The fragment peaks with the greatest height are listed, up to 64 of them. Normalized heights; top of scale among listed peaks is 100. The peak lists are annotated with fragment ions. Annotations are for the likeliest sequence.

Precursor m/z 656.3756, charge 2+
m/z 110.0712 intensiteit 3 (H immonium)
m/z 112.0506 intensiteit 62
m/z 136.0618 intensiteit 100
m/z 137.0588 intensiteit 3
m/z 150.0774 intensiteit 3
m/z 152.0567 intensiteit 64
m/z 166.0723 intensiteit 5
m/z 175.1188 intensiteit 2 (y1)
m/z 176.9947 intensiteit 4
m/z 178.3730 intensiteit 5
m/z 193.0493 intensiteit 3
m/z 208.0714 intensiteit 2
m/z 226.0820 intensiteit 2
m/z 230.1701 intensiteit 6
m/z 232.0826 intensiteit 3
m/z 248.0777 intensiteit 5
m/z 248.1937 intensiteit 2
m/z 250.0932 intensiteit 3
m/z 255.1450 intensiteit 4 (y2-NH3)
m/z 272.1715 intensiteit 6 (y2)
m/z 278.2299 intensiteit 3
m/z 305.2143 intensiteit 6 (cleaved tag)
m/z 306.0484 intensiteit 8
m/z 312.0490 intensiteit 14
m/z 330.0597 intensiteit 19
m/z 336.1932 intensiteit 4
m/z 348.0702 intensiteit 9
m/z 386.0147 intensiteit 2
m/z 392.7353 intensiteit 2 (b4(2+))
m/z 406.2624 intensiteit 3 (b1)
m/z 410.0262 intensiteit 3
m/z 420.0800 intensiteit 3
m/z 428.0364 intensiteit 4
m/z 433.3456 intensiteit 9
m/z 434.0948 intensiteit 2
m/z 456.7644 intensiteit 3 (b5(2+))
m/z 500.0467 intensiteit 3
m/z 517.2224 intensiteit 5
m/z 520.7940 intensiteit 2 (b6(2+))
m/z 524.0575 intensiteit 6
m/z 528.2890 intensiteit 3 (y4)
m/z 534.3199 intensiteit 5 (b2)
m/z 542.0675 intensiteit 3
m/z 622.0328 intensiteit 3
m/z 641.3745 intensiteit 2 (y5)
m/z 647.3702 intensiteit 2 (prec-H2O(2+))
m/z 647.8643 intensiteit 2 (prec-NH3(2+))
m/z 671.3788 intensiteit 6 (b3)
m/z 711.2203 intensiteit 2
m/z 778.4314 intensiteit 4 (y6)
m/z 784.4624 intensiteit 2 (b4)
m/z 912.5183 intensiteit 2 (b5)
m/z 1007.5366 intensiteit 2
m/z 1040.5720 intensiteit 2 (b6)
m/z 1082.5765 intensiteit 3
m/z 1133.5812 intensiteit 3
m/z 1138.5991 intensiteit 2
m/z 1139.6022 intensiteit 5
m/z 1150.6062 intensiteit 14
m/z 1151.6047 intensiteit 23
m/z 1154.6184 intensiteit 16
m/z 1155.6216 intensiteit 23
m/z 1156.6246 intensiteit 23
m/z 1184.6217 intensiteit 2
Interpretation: [TMTpro]-TQHIQQPR, 90%
Modifications: a TMTpro tag on the N-terminus
Elemental formula: C50[13C]7H95N17[15N]2O16
Calculated mass: 1310.7380 Da
Precursor error: -1.0 ppm
From protein: Death-associated protein 1 (Dap, Q91XC8)
Residues: 94-101

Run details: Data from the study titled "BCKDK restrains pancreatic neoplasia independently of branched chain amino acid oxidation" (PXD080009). The sample comes from Mus musculus. The sample: material: pancreas tissue; extract: phosphopeptide enrichment (Fe-NTA). Digestion of the proteins employed trypsin. Tandem mass spectra were obtained on Orbitrap Fusion Lumos by means of HCD fragmentation.